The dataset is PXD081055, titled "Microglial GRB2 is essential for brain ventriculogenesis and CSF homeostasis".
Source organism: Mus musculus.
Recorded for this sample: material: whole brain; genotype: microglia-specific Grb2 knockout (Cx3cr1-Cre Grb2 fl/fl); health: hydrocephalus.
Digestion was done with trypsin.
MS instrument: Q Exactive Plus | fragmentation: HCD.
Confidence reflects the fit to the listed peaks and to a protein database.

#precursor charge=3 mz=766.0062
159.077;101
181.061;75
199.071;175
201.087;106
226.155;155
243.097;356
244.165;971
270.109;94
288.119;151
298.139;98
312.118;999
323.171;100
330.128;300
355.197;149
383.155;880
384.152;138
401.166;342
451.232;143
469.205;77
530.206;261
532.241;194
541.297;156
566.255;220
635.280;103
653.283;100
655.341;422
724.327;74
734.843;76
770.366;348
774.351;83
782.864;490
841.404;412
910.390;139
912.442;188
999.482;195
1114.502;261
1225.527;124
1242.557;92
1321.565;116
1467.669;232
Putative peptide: no confident match
Neutral mass: 2294.997 Da